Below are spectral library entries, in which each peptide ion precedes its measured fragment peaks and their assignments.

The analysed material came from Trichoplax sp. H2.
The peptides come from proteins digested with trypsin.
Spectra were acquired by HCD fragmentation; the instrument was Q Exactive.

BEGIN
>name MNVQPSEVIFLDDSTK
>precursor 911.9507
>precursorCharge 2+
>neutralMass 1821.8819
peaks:
129.102|28 "y1-H2O"
136.076|137
147.112|30 "y1"
169.803|23
186.124|37 "int. NV-CO"
201.069|32
201.123|35
204.134|38
214.118|36 "int. NV"
221.093|35
228.134|58 "int. VQ"
229.063|50 "b2-NH3"
240.133|28
246.090|999 "b2"
275.144|27
300.137|61
304.128|60
318.782|28
322.138|53
342.176|44 "int. NVQ"
345.158|452 "b3"
346.104|31
346.168|30
351.575|28
362.185|143
404.249|48
413.201|45 "int. PSEV"
421.207|31
450.136|27
473.217|57 "b4"
524.244|34
565.248|34 "y5"
579.129|26
584.264|31
675.842|32 "y12^2+"
678.336|55 "y6"
730.868|114 "y13-H2O^2+"
731.360|30 "y13-NH3^2+"
825.396|150 "y7"
938.479|53 "y8"
1068.489|43
1140.523|40
1175.895|31
1238.578|108
1350.674|562 "y12"
END
Match probability: 99%

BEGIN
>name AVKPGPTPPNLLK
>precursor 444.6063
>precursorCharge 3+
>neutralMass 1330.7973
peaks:
69.070|24
70.066|274 "imm. P"
72.081|245 "imm. V"
73.047|150
74.061|54 "y1^2+"
84.045|98
84.081|183 "imm. K-NH3"
86.097|999 "imm. L/I"
87.056|21 "imm. N"
88.040|35
91.058|42
96.758|35
101.071|55
102.055|57
104.053|30
110.072|50
120.081|121
129.102|240 "y1-H2O"
130.086|86 "y1-NH3"
136.075|54
143.118|209 "a2"
147.112|189 "y1"
149.045|95
155.081|26 "int. PG"
155.118|25
157.133|47
159.091|14
159.113|34
166.086|43
167.055|26
171.112|63 "b2"
173.128|206
175.118|75
181.060|26
183.113|28
185.128|48
199.071|31
199.179|14
200.139|28
201.123|109
227.067|45
240.133|37
245.076|42
258.144|62
260.196|28 "y2"
276.155|42
294.145|29
325.187|25 "int. PNL"
340.150|56
341.017|167
341.217|34 "y6^2+"
353.180|21 "int. PGPT"
359.028|243
389.240|51
411.187|47
418.238|13
419.240|23
429.089|13
453.280|13 "b5"
460.274|110
481.270|22
531.314|128
584.375|13 "y5"
644.400|13
END
Match probability: 98%

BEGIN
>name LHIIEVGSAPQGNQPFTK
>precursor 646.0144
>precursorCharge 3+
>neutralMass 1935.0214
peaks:
136.076|215
138.055|104
143.081|58
147.113|265 "y1"
173.128|51
175.119|268
185.164|52
187.144|561
197.128|53
198.123|107 "int. PQ-CO"
215.139|622 "int. IE-CO"
219.079|53
226.118|413 "int. PQ"
227.175|51 "int. II"
234.124|63
243.132|313 "int. IE"
244.165|334
248.160|221 "y2"
250.119|113
251.150|516 "b2"
257.139|269
261.972|99
270.179|61
283.141|52 "int. PQG"
285.134|490
288.203|100
324.144|50
330.165|108
364.234|565 "b3"
397.183|52 "int. PQGN"
477.319|100 "b4"
492.282|524 "y4"
500.250|223 "y9-NH3^2+"
500.746|110
504.283|405
507.764|136
508.761|999 "y9^2+"
525.242|176 "int. PQGNQ"
539.764|60
594.338|65
601.365|48
606.361|250 "b5"
636.827|61
637.321|127
705.434|206 "b6"
745.423|107
762.447|131 "b7"
791.401|447 "y7"
830.470|123
831.473|281 "b8-H2O"
849.481|121 "b8"
860.442|238
902.493|193
919.453|127 "y8"
920.501|223
921.465|54
924.472|144
1007.514|590
1014.502|112
1016.519|426 "y9"
1023.536|46
1048.548|223
1078.509|189
1154.582|173
END
Match probability: 99%

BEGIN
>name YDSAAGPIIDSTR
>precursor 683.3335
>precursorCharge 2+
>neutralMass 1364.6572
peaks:
101.072|135
120.081|40
129.102|298
130.086|76
131.081|117 "int. SA-CO"
136.076|999 "imm. Y"
147.113|126
157.133|40
159.076|155 "int. SA"
175.119|156 "y1"
183.149|41
185.165|717
186.124|121
203.102|71
204.134|109
207.112|78
213.159|314
215.139|93
230.110|49
230.129|92
231.095|77
231.113|119
233.092|127
248.139|117
251.102|174 "a2"
256.092|132 "int. DSA-H2O"
258.123|72
259.107|84
274.102|100 "int. DSA"
275.170|77
276.134|95
276.167|91 "y2"
279.097|422 "b2"
284.196|41
288.202|75
327.129|68
345.140|106 "int. DSAA"
348.118|235 "b3-H2O"
350.133|41
363.198|237 "y3"
366.129|202 "b3"
387.164|356
391.160|118
392.145|69
401.230|153 "y7^2+"
404.191|104
419.155|103 "b4-H2O"
478.223|159 "y4"
591.313|148 "y5"
620.302|263
673.842|39
674.336|100 "p-H2O^2+"
733.378|96
749.338|108
801.448|371 "y7"
804.415|66
858.466|800 "y8"
862.425|211
917.938|93
929.500|551 "y9"
961.492|195
1000.541|144 "y10"
1087.566|178 "y11"
1089.540|119
END
Match probability: 99%

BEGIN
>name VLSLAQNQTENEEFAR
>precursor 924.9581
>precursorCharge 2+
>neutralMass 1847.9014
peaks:
157.508|56
173.128|282 "int. LS-CO"
175.118|324 "y1"
185.165|630 "a2"
200.103|132 "int. AQ"
201.123|408 "int. LS"
213.159|702 "b2"
226.081|133
243.087|59
243.107|488 "int. QN"
246.155|290 "y2"
251.151|62
254.149|68 "int. SLA-H2O"
256.241|75
272.159|100 "int. SLA"
282.181|697 "b3-H2O"
295.982|60
296.197|91 "int. LSL-H2O"
300.191|792 "b3"
314.207|78 "int. LSL"
335.252|57
342.175|238
353.217|144
357.248|63
367.270|65
369.714|57
371.228|283
385.241|147 "int. LSLA"
385.284|85
393.223|370 "y3"
395.264|270 "b4-H2O"
456.317|110
481.276|104
522.265|313 "y4"
633.295|61 "y5-H2O"
651.308|101 "y5"
701.801|70
710.830|76
765.350|440 "y6"
775.368|95 "y13^2+"
894.386|381 "y7"
907.435|98
979.427|71
995.441|999 "y8"
1123.496|389 "y9"
1145.514|70
1220.511|110 "y10-NH3"
1237.534|685 "y10"
1347.582|95 "y11-H2O"
1348.565|119 "y11-NH3"
1365.605|462 "y11"
1366.587|113
1436.643|509 "y12"
1437.624|144
END
Match probability: 99%

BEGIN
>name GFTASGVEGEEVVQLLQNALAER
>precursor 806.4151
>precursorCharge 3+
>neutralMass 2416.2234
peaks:
175.118|393 "y1"
177.101|327 "a2"
186.086|59 "int. NA"
187.070|79 "int. EG"
197.128|61
199.179|74 "int. LL-CO"
201.122|55 "int. VE-CO"
205.096|181 "b2"
214.154|85 "int. QL-CO"
227.174|64 "int. LL"
228.133|275 "int. VQ"
229.117|54 "int. VE"
242.148|147 "int. QL"
243.107|55 "int. QN"
288.133|372 "b3-H2O"
298.102|55 "int. EGE-H2O"
304.160|248 "y2"
306.143|223 "b3"
315.166|51 "int. ASGV"
316.112|90 "int. EGE"
331.175|51
341.215|66 "int. VQL"
355.231|62 "int. QLL"
359.169|198 "b4-H2O"
375.197|559 "y3"
392.209|80 "y7-H2O^2+"
415.180|69 "int. VEGE"
445.151|54 "int. EGEE"
446.205|75 "b5-H2O"
464.218|59
488.279|360 "y4"
503.221|65 "b6-H2O"
514.245|52
544.219|59
559.318|300 "y5"
569.323|89 "y10-H2O^2+"
584.275|65
602.290|141 "b7-H2O"
620.298|105 "b7"
643.291|58
656.328|50 "y6-NH3"
673.359|704 "y6"
688.271|50
731.327|86 "b8-H2O"
771.349|51
783.404|83 "y7-H2O"
784.391|208 "y7-NH3"
801.417|999 "y7"
897.478|55 "y8-NH3"
914.500|892 "y8"
922.442|51
1010.562|64 "y9-NH3"
1027.584|461 "y9"
1035.521|65
1046.431|106 "b11-H2O"
1064.446|138 "b11"
1138.618|122 "y10-NH3"
1145.504|131 "b12-H2O"
1155.642|441 "y10"
1163.514|183 "b12"
1244.585|53
1254.709|203 "y11"
1262.585|73 "b13"
1390.640|61 "b14"
END
Match probability: 99%